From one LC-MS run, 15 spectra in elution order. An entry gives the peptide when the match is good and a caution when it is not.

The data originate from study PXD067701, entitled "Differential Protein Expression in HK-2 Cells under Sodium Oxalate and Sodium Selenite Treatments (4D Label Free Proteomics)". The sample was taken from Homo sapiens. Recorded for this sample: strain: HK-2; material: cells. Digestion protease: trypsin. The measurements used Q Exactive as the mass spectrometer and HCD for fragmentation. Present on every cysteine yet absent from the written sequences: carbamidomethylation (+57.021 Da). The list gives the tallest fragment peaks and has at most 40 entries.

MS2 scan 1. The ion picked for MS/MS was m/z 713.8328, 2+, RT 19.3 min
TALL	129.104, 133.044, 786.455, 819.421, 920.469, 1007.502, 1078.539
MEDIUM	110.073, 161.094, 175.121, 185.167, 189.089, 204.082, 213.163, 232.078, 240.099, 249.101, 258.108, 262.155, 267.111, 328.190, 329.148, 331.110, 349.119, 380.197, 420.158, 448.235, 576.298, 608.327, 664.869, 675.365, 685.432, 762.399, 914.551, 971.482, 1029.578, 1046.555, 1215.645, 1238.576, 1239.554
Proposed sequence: STCASTGSVQWSR - confident, 99%
Theoretical neutral mass: 1425.6307 Da; Error: +14.3 ppm; Cleavage: one end was not made by the enzyme
What each peak is: 175.121 y1; 262.155 y2; 448.235 y3; 576.298 y4; 675.365 y5; 762.399 y6; 819.421 y7; 920.469 y8; 1007.502 y9; 1078.539 y10; 1238.576 y11; 189.089 b2; 349.119 b3; 420.158 b4; 331.110 b3-H2O; 161.094 a2; 204.082 CA-CO internal; 232.078 CA internal; 133.044 imm. C(cam)

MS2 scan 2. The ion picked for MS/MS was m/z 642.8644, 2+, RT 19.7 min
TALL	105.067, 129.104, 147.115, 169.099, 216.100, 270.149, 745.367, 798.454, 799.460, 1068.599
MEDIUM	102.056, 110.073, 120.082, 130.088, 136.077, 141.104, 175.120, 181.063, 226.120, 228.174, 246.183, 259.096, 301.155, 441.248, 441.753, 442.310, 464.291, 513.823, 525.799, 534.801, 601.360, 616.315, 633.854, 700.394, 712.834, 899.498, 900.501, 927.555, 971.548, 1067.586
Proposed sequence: TALEAVPIDIDK - tentative, 50%; else other - tentative, 50%
What each peak is: 147.115 y1; 700.394 y6; 799.460 y7; 129.104 y1-H2O; 130.088 y1-NH3; 633.854 precursor-H2O²⁺; 102.056 imm. E

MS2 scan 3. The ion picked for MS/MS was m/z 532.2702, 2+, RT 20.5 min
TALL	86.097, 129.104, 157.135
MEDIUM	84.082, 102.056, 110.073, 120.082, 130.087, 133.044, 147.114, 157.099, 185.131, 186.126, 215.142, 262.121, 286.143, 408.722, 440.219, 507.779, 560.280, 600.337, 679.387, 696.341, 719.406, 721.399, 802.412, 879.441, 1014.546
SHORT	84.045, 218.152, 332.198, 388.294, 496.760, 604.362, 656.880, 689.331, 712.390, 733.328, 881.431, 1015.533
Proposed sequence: FNLESSNPR - tentative, 55%; else other - tentative, 45%
What each peak is: 560.280 y5; 689.331 y6; 802.412 y7; 262.121 b2; 84.045 imm. E-H2O; 86.097 imm. L/I; 102.056 imm. E; 120.082 imm. F

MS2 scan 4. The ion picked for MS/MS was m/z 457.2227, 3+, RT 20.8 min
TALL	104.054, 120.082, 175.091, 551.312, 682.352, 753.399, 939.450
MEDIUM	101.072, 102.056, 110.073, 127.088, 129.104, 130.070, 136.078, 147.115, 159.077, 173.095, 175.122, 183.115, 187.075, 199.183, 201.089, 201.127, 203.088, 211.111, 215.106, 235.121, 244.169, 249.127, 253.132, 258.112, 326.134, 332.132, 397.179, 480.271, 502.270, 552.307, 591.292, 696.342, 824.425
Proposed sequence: EDTAQAAFYPQK isolated at M+1 - doubtful, 25%; else EDTAQ[Deamidated]AAFYPQK - doubtful, 15%; else other - tentative, 60%
What each peak is (best match): 147.115 y1; 682.352 y5; 753.399 y6; 824.425 y7; 129.104 y1-H2O; 102.056 a1; 101.072 imm. Q; 120.082 imm. F; 136.078 imm. Y

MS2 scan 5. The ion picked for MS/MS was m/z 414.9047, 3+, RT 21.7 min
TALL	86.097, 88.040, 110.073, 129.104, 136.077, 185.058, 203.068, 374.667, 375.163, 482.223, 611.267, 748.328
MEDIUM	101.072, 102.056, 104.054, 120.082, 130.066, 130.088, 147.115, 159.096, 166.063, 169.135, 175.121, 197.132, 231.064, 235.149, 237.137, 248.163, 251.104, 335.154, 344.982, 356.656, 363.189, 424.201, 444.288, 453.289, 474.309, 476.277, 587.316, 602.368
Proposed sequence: AGKPVWQLSEK - leaning, 65%; else other - doubtful, 35%
What each peak is: 147.115 y1; 363.189 y3; 476.277 y4; 453.289 b5; 129.104 y1-H2O; 130.088 y1-NH3; 130.066 y2-NH3²⁺; 101.072 a2; 86.097 imm. L/I; 102.056 imm. E

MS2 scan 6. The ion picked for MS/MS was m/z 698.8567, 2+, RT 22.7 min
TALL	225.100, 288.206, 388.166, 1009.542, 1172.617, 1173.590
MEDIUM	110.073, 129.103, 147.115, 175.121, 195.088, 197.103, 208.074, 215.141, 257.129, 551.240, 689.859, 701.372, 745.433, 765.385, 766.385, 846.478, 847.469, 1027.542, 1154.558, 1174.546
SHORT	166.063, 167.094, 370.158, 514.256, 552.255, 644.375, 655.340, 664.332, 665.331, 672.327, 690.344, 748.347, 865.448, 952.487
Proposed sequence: SHYYTTIQDLR - confident, 99%
Theoretical neutral mass: 1395.6783 Da; Error: +14.7 ppm; Cleavage: one end was not made by the enzyme
What each peak is: 175.121 y1; 288.206 y2; 644.375 y5; 745.433 y6; 846.478 y7; 1009.542 y8; 1172.617 y9; 655.340 y10²⁺; 225.100 b2; 388.166 b3; 551.240 b4; 370.158 b3-H2O; 197.103 a2; 689.859 precursor-H2O²⁺; 690.344 precursor-NH3²⁺; 215.141 TI internal; 110.073 imm. H

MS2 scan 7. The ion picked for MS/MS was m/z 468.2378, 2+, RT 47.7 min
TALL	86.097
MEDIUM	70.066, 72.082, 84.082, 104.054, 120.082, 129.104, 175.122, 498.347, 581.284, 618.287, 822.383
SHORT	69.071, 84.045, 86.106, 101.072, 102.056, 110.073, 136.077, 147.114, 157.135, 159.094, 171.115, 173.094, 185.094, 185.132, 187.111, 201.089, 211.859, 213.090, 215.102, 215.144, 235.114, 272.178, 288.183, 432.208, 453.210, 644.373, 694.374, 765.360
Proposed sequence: IGFWCPR - confident, 98%
Theoretical neutral mass: 934.4483 Da; Error: +13.6 ppm; Cleavage: one end was not made by the enzyme
What each peak is: 175.122 y1; 272.178 y2; 432.208 y3; 618.287 y4; 765.360 y5; 822.383 y6; 171.115 b2; 70.066 imm. P; 86.097 imm. L/I; 120.082 imm. F; 159.094 imm. W

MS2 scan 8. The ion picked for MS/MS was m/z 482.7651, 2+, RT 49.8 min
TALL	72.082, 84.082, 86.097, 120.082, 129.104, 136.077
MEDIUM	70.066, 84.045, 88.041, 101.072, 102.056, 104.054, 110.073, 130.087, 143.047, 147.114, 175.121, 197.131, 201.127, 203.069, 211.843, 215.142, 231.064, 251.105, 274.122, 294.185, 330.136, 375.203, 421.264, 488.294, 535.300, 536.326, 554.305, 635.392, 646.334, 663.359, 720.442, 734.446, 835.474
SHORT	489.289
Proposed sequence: DDVVTFIR - tentative, 50%; else other - tentative, 50%
What each peak is: 175.121 y1; 536.326 y4; 635.392 y5; 231.064 b2; 330.136 b3; 88.041 a1; 203.069 a2; 201.127 VT internal; 72.082 imm. V; 86.097 imm. L/I; 120.082 imm. F

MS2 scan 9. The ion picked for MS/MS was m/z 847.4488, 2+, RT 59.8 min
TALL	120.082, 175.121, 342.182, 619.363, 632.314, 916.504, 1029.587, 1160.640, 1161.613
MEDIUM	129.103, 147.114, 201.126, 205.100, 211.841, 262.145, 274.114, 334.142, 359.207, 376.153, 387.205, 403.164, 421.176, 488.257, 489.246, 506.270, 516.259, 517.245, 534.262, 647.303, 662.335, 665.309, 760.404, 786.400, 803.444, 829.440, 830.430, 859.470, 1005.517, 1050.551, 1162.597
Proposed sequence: FGESIMIGVKPCIDK - confident, 99%
Theoretical neutral mass: 1692.8579 Da; Error: +14.8 ppm; Cleavage: one end was not made by the enzyme
What each peak is: 147.114 y1; 262.145 y2; 632.314 y5; 760.404 y6; 859.470 y7; 916.504 y8; 1029.587 y9; 1160.640 y10; 205.100 b2; 334.142 b3; 421.176 b4; 534.262 b5; 665.309 b6; 129.103 y1-H2O; 517.245 y4-H2O; 403.164 b4-H2O; 506.270 a5; 201.126 SI internal; 120.082 imm. F

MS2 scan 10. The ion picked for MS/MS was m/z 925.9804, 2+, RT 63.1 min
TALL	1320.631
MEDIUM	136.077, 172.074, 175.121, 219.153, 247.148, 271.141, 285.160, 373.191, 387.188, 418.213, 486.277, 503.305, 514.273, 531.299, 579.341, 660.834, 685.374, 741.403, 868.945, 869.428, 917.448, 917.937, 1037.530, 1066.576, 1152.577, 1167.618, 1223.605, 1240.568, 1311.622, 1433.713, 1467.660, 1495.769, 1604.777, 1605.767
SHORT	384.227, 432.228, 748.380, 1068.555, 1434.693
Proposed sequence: FVGNLPADITEDEFKR - fairly confident, 90%
Theoretical neutral mass: 1849.9210 Da; Error: +13.6 ppm; Cleavage: one end was not made by the enzyme
What each peak is: 175.121 y1; 579.341 y4; 1037.530 y8; 1152.577 y9; 1223.605 y10; 1320.631 y11; 660.834 y11²⁺; 1433.713 y12; 1604.777 y14; 247.148 b2; 418.213 b4; 531.299 b5; 514.273 b5-NH3; 219.153 a2; 503.305 a5; 917.448 precursor-NH3²⁺; 172.074 GN internal; 271.141 VGN internal; 285.160 GNL internal; 384.227 VGNL internal; 1605.767 y14 isotope

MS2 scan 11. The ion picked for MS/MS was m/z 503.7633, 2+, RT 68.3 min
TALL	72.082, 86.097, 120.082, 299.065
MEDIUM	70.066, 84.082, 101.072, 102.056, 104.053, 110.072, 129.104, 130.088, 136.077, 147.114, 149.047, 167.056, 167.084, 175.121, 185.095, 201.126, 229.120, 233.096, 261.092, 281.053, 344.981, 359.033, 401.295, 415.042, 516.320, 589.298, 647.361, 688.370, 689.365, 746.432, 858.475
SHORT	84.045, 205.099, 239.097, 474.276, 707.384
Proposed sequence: EMVMDILR - leaning, 80%; else other - doubtful, 20%
What each peak is: 175.121 y1; 401.295 y3; 516.320 y4; 647.361 y5; 746.432 y6; 261.092 b2; 102.056 a1; 233.096 a2; 201.126 DI-CO internal; 229.120 DI internal; 72.082 imm. V; 84.045 imm. E-H2O; 86.097 imm. L/I; 104.053 imm. M

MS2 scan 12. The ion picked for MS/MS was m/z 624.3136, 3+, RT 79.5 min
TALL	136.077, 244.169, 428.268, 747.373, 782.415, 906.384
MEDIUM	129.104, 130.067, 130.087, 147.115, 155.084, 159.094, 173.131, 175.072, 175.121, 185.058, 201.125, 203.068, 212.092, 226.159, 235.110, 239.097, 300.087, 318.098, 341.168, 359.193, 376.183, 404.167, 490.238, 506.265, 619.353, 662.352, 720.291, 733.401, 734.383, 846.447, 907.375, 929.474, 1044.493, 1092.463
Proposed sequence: FGCGSAIASSSLATEWVK - tentative, 60%; else other - tentative, 40%
What each peak is: 147.115 y1; 662.352 y5; 733.401 y6; 129.104 y1-H2O; 130.087 y1-NH3; 159.094 imm. W

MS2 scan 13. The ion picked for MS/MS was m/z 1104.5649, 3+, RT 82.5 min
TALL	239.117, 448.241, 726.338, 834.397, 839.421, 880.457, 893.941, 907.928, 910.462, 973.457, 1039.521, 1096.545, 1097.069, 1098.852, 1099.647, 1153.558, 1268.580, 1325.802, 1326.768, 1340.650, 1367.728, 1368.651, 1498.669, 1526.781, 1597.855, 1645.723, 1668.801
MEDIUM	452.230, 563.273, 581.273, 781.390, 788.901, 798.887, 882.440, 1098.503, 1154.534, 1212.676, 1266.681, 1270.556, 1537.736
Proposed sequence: HTNVESLVNEYDDNGEGIILFRPSHLTNK - tentative, 60%; else other - tentative, 40%
What each peak is: 1212.676 y10; 239.117 b2; 452.230 b4; 581.273 b5; 781.390 b7; 880.457 b8; 1498.669 b13-H2O; 1098.503 b20-NH3²⁺

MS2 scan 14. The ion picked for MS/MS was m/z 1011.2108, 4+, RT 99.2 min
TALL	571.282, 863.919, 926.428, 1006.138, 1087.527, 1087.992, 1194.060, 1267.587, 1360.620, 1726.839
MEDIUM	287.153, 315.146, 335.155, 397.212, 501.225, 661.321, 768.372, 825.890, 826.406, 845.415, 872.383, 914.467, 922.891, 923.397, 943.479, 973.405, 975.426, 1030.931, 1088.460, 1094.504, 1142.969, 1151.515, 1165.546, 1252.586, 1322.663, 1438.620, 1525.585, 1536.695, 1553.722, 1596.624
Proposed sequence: QQFPFHSAPALDVDWQNNTTFASCSTDMCIHVCR isolated at M+1 - tentative, 55%; else other - tentative, 45%
What each peak is: 335.155 y2; 571.282 y4; 975.426 y7; 1525.585 y12; 1596.624 y13; 922.891 y15²⁺; 973.405 y16²⁺; 1553.722 b14; 1142.969 y19-NH3²⁺; 926.428 b8-NH3; 1094.504 b10-NH3; 661.321 b12-H2O²⁺; 1536.695 b14-NH3; 768.372 b14-H2O²⁺; 923.397 y15²⁺ isotope

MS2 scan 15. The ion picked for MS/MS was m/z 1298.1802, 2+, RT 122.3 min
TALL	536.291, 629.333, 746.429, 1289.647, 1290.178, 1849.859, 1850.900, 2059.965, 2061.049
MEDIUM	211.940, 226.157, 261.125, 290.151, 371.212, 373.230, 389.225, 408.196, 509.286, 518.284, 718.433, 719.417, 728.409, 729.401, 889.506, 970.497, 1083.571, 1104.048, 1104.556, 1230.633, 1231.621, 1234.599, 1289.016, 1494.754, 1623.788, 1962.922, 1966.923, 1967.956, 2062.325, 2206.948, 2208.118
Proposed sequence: KPYFPIPEEYTFIQNVPLEDR - confident, 98%
Theoretical neutral mass: 2594.3057 Da; Error: +15.5 ppm; Cleavage: one end was not made by the enzyme
What each peak is: 290.151 y2; 629.333 y5; 970.497 y8; 1083.571 y9; 1230.633 y10; 1494.754 y12; 1623.788 y13; 1104.048 y18²⁺; 226.157 b2; 389.225 b3; 536.291 b4; 746.429 b6; 371.212 b3-H2O; 518.284 b4-H2O; 728.409 b6-H2O; 729.401 b6-NH3; 1850.900 b15-NH3; 718.433 a6; 1289.647 precursor-NH3²⁺; 261.125 PY internal; 408.196 PYF internal; 1104.556 y18²⁺ isotope